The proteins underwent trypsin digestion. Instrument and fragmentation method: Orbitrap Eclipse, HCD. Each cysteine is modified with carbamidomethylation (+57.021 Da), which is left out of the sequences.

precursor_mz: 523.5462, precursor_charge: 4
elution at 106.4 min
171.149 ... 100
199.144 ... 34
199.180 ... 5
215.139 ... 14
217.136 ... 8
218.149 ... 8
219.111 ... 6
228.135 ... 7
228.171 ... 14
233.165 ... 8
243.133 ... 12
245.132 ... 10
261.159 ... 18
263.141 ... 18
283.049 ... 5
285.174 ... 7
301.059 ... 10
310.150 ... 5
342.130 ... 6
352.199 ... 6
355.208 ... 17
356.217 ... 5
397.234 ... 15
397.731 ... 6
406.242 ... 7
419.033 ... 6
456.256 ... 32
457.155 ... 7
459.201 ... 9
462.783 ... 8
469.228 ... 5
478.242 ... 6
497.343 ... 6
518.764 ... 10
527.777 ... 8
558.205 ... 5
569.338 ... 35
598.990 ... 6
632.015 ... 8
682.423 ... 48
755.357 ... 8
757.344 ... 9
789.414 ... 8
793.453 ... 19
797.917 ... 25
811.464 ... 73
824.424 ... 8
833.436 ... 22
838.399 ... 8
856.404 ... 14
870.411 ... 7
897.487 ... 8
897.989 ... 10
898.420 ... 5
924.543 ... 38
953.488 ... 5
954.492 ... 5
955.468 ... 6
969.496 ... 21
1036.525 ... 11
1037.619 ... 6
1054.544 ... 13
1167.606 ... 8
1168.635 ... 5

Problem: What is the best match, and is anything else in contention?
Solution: VVVKAPDEDTLIELLTHAK
Assignment confidence: near certain, 99%
Close rivals: nothing close

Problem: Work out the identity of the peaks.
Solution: a2+ 171.149; b2+ 199.144; int(TL) 215.139; y2+ 218.149; int(VK) 228.171; int(IE) 243.133; y5++ 285.174; int(THA) 310.150; int(PDE) 342.130; int(LTH) 352.199; y3+ 355.208; int(LIE) 356.217; y7-H2O++ 397.234; y7-NH3++ 397.731; y7++ 406.242; y4+ 456.256; int(PDED) 457.155; y8++ 462.783; b5+ 497.343; b10-H2O++ 518.764; b10++ 527.777; int(PDEDT) 558.205; y5+ 569.338; y6+ 682.423; y14-NH3++ 789.414; y7-H2O+ 793.453; y14++ 797.917; y7+ 811.464; y15-H2O++ 824.424; y15++ 833.436; y16++ 897.487; y16++ iso1 897.989; y8+ 924.543; b9+ 953.488; b9+ iso1 954.492; b10-H2O+ 1036.525; y9+ 1037.619; b10+ 1054.544; b11+ 1167.606

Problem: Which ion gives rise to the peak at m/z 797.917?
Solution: The ion at m/z 797.917 is y14++, corresponding to the last 14 residues (PDEDTLIELLTHAK), charge 2+.

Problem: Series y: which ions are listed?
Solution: y2, y3, y4, y5, y6, y7, y8, y9, y14, y15 and y16.

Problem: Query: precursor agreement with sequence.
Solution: The calculated m/z comes out at 523.5479, for an error of -3.2 ppm.